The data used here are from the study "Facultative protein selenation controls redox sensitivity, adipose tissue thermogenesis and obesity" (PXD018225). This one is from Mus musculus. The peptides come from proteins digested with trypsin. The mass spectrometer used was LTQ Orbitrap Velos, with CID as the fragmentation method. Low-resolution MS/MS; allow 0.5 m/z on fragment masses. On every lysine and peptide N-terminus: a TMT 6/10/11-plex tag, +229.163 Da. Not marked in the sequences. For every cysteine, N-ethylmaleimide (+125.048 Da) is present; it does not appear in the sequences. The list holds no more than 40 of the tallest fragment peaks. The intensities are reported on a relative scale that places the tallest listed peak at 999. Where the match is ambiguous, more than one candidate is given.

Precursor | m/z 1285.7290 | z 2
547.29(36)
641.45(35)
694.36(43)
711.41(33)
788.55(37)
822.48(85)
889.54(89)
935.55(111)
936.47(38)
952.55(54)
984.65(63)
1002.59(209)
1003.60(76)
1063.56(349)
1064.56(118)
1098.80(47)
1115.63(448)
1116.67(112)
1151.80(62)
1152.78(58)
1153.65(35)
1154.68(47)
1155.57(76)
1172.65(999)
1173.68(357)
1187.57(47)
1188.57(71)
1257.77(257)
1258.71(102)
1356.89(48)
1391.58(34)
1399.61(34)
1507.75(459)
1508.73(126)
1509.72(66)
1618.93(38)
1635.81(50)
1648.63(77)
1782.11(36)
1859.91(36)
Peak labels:
711.41,y4
1153.65,y8
1507.75,y12
1635.81,y13
547.29,b3
822.48,b5
935.55,b6
1063.56,b7
1618.93,y13-NH3
1399.61,b11-H2O
936.47,b6 iso1
1064.56,b7 iso1
1508.73,y12 iso1
Ranked matches: {"GFLFQLQPGSIQNSISFTK": "probable, 90%"}
Elemental formula: C114[13C]8H190N26[15N]2O32 | Monoisotopic mass: 2569.4310 Da | Intensity explained: 30% | Cleavages seen: 6 of 18 | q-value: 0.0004 | Protein match: Transcription termination factor 2, mitochondrial (Mterf2, Q8BKY8) | Protein positions: 253-271 | Taxon: Mus musculus | Measured neutral mass: 2569.443 Da | Order not fixed by the main ion series: G1-L3, F4-Q5, P8-I11, Q12-I15, S16-K19